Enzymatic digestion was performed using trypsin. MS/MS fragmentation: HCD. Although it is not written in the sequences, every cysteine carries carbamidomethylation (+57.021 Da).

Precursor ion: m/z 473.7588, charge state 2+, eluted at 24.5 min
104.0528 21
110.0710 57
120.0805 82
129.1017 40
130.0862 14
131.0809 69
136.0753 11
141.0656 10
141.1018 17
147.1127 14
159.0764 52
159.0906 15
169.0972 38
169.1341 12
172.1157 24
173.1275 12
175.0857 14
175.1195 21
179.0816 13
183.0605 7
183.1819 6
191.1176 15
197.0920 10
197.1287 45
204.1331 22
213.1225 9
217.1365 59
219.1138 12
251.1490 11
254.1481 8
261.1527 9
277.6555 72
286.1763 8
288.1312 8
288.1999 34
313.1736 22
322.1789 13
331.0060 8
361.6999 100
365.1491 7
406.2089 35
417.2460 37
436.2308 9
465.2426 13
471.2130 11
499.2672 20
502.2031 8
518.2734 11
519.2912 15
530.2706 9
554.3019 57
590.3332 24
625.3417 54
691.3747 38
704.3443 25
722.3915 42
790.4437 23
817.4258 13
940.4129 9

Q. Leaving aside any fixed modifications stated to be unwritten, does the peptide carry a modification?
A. Reportable modification: yes; cyclisation to pyroglutamate on the N-terminus.

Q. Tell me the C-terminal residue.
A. R, that is, arginine.

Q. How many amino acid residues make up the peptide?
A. It contains 8 residues.

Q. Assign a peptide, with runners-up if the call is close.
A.
1) [Gln->pyro-Glu]-QLPAHELR | 99%

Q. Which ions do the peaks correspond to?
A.
- 110.0710: Imm-H
- 175.1195: y(1)+
- 197.1287: a(2)+
- 277.6555: y(4)++
- 288.1999: y(2)+
- 313.1736: y(5)++
- 322.1789: b(3)+
- 361.6999: y(6)++
- 417.2460: y(3)+
- 465.2426: precursor-NH3++
- 530.2706: b(5)+
- 554.3019: y(4)+
- 625.3417: y(5)+
- 722.3915: y(6)+